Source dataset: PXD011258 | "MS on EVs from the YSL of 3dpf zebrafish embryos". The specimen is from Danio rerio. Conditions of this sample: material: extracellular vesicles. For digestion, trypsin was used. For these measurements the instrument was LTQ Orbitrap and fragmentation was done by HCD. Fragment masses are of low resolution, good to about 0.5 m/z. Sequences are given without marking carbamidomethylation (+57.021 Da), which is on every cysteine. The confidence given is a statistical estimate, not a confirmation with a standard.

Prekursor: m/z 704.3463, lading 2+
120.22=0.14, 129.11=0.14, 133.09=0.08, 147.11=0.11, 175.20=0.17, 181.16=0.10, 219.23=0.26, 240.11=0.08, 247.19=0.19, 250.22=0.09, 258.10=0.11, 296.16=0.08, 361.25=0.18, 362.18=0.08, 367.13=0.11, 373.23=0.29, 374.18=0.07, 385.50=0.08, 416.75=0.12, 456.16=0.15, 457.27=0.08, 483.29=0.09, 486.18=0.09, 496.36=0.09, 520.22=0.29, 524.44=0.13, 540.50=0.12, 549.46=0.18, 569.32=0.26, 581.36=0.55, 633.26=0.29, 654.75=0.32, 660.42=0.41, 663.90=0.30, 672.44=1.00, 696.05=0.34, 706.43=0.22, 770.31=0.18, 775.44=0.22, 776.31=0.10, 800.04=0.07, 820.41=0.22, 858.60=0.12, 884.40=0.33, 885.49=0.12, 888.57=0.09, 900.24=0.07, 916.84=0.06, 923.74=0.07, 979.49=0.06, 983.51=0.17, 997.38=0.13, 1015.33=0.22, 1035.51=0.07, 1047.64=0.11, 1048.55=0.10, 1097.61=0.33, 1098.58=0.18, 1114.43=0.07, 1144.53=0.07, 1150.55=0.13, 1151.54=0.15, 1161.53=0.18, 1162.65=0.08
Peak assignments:
ion	m/z
y1 +R	175.20
y3 +PT	373.23
y4 +M[+15.9949]	520.22
y5 +L	633.26
y6 +H	770.31
y6++	385.50
y7 +N	884.40
y8 +Y	1047.64
y9 +N	1161.53
y9++	581.36
y10++ +F	654.75
b2 +VF	247.19
b3 +N	361.25
b6 +YNH	775.44
b7 +L	888.57
b8 +M[+15.9949]	1035.51
y2-H2O	258.10
y9-NH3	1144.53
b9-H2O	1114.43
a2	219.23
a4	496.36
b4 or y8++	524.44
immonium F	120.22
y3 isotope	374.18
b6 isotope	776.31
y7 isotope	885.49
y9 isotope	1162.65
Suggested sequence: VFNYNHLM[+15.9949]PTR (prob. 0.99)
PTMs: oxidation on M8
Elemental formula: C63H94N18O17S
Theoretical neutral mass: 1406.6765 Da
Intensity explained: 43%
Bonds covered: 9 of 10
Protein match: Large ribosomal subunit protein eL27 (rpl27, Q7ZV82)
Protein positions: 74-84
Measured neutral mass: 1406.678 Da